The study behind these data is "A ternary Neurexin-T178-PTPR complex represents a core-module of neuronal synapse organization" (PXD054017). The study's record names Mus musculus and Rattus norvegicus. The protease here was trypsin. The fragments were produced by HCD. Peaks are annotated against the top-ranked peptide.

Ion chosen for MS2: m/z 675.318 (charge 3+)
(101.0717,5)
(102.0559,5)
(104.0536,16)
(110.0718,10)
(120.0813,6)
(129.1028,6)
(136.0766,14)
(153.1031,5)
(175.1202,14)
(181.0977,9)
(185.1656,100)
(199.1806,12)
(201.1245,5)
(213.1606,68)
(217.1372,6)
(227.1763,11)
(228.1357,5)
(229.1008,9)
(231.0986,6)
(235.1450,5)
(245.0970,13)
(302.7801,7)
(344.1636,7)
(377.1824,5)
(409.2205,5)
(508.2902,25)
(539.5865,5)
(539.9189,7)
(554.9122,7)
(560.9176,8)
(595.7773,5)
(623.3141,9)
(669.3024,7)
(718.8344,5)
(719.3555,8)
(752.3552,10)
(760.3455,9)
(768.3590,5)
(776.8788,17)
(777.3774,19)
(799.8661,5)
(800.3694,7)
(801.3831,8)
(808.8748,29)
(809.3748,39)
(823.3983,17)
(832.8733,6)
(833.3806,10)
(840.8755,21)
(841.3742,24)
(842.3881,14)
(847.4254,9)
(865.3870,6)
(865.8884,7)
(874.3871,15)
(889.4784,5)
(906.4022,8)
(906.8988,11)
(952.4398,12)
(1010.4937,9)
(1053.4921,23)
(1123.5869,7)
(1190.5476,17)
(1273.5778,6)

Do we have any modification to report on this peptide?
Yes. Reportable: oxidation on M5 and oxidation on M7.

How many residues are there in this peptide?
The peptide is 17 residues long.

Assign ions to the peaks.
175.1202: y1
409.2205: y3
508.2902: y4
623.3141: y5
752.3552: y6
823.3983: y7
952.4398: y8
1053.4921: y9
1190.5476: y10
595.7773: y10^2
669.3024: y11^2
718.8344: y12^2
840.8755: y14^2
560.9176: y14^3
906.4022: y15^2
213.1606: b2
808.8748: y14-64^2
185.1656: a2
229.1008: int(MP)
231.0986: int(TE)
245.0970: int(PM[Oxidation])
344.1636: int(PM[Oxidation]V)
102.0559: imm(E)
104.0536: imm(M)
110.0718: imm(H)
120.0813: imm(F)
809.3748: y14-64^2+i
841.3742: y14^2+i
906.8988: y15^2+i

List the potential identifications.
VIMPM[Oxidation]VM[Oxidation]HTEAEDVSFR
Chance of being right: 90%
Alternative assignments: VIM[Oxidation]PMVM[Oxidation]HTEAEDVSFR (prob. 10%)
The site of the modification is ambiguous.